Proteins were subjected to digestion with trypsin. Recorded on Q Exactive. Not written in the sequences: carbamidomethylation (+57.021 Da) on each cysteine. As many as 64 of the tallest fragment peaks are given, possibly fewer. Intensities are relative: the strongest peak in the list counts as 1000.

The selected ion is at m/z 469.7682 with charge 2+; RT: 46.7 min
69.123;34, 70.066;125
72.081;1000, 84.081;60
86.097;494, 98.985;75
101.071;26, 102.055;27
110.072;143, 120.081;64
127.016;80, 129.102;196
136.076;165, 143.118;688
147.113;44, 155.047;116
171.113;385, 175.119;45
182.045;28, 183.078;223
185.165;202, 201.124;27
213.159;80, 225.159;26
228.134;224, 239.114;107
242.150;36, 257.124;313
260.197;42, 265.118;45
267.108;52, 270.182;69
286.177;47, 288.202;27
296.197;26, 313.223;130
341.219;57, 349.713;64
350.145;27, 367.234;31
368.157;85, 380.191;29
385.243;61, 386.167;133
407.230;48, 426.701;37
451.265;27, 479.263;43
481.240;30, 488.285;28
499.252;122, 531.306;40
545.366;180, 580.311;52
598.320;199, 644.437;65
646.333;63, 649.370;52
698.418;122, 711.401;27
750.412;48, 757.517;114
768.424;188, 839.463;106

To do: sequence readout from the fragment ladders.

The precursor sits at m/z 469.7682 with charge 2+, so the neutral mass is 937.522 Da.

Here is the y series, read from the C-terminus and starting from water plus a proton (19.018):
y2 257.124: +238.106 = maybe H + T; order not shown
y3 386.167: +129.043 = E
y4 499.252: +113.085 = L/I
y5 598.320: +99.068 = V
y6 711.401: +113.081 = L/I
y7 768.424: +57.023 = G
y8 839.463: +71.039 = A
The last y ion falls 99.07 short of MH+, which corresponds to V

b series, read from the N-terminus, beginning at a proton (1.007):
b2 171.113: +170.106 = maybe A + V, or G + L/I; order not shown
b3 228.134: +57.021 = G
b4 341.219: +113.085 = L/I

These singly charged ions give only part of the sequence: VAGLVLE[238.106 Da]. L stands for leucine or isoleucine, which have the same mass.

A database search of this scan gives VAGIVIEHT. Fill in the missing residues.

HT weighs 238.107, for the gap of 238.106.
Its calculated mass is 937.523 Da, and the precursor gives 937.522.

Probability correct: 0.99
Peaks accounted for: 72.08: imm(V); 86.10: imm(L/I); 102.06: y1-H2O; 110.07: imm(H); 143.12: a2; 171.11: b2; 185.17: internal IV-CO; 213.16: internal IV; 228.13: b3; 239.11: y2-H2O; 242.15: internal AGI; 257.12: y2; 267.11: internal EH; 270.18: internal GIV; 313.22: a4; 341.22: b4; 368.16: y3-H2O; 380.19: internal IEH; 386.17: y3; 479.26: internal VIEH; 481.24: y4-H2O; 499.25: y4; 580.31: y5-H2O; 598.32: y5; 711.40: y6; 750.41: y7-H2O; 768.42: y7; 839.46: y8